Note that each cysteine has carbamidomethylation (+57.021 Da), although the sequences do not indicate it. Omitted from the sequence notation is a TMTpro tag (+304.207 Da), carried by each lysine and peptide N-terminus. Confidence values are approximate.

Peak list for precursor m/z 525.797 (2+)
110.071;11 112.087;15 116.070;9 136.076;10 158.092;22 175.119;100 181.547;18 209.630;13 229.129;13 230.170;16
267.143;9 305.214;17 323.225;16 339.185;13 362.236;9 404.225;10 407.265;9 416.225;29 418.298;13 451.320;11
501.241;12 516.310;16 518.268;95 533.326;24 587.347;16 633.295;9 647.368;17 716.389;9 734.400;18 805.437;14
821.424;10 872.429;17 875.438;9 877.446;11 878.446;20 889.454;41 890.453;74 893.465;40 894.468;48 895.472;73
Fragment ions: {"175.12": "y1+ +R", "404.23": "y4+ +SAA", "518.27": "y5+ +N", "633.30": "y6+ +D", "418.30": "b1+ +L", "533.33": "b2+ +D", "647.37": "b3+ +N", "734.40": "b4+ +S", "805.44": "b5+ +A", "158.09": "y1-NH3+", "229.13": "y2-NH3+", "501.24": "y5-NH3+", "716.39": "b4-H2O+", "112.09": "imm. R-NH3", "305.21": "cleaved tag"}
Suggested sequence: LDNSAAR
Probability: 0.99
Calculated mass: 1049.5790 Da
Explained intensity: 41%
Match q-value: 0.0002
Protein: Capping protein-inhibiting regulator of actin dynamics (Cracd, Q5PR69)
Organism: Mus musculus
Observed mass: 1049.579 Da
Order not fixed by the main ion series: none

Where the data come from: The material is from Mus musculus. Protein cleavage by trypsin. Instrument used: Orbitrap Eclipse. Fragmentation used: HCD.